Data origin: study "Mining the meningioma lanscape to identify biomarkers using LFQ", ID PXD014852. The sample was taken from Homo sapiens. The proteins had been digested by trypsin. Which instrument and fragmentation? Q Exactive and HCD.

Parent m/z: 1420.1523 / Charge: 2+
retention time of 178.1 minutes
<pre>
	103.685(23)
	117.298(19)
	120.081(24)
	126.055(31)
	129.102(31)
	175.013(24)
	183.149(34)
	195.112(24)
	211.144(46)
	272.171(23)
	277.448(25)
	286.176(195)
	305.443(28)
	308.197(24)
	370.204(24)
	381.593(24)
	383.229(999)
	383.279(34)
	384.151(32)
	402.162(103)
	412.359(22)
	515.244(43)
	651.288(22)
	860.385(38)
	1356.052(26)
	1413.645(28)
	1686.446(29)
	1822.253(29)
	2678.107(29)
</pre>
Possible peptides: {"SGDAAIVDMVPGKPMC[+57.0215]VESFSDYPPLG": "60%", "another sequence or form": "40%"}
Precursor neutral mass: 2838.290 Da
Peaks accounted for: 286.18 y3 +PLG | 383.23 y4 +P | 402.16 b5 | 515.24 b6 +I | 860.39 b9 +VDM | 384.15 b5-H2O | 183.15 int PL-CO | 195.11 int PP | 211.14 int PL | 308.20 int PPL | 120.08 imm F